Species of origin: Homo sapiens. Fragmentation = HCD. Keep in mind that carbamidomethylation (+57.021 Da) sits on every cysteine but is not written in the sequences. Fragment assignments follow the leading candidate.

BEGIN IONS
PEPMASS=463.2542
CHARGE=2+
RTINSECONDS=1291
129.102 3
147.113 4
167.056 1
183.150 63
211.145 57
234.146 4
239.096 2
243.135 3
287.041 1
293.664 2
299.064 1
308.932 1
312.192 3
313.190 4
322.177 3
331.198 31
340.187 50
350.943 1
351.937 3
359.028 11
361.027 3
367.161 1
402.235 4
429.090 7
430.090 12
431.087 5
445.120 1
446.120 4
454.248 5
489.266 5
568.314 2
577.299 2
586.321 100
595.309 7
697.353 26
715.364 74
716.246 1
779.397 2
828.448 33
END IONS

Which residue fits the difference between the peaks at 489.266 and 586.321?
The separation is 97.055, consistent with proline (P) at residue mass 97.053.

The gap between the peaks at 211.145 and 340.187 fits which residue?
The separation is 129.042, consistent with glutamate (E) at residue mass 129.043.

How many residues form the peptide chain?
9 amino acid residues.

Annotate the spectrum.
y1: 147.113
y2: 234.146
y3: 331.198
y4: 402.235
y5: 489.266
y6: 586.321
y6 2+: 293.664
y7: 715.364
y8: 828.448
b2: 211.145
b3: 340.187
b6: 595.309
b8: 779.397
y1-H2O: 129.102
y3-H2O: 313.190
y6-H2O: 568.314
y7-H2O: 697.353
b3-H2O: 322.177
b6-H2O: 577.299
a2: 183.150
a3: 312.192
p-H2O 2+: 454.248
int(LE): 243.135

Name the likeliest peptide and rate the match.
PLEPSAPSK
Confidence: firm, 99%

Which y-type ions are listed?
y1, y2, y3, y4, y5, y6, y7 and y8.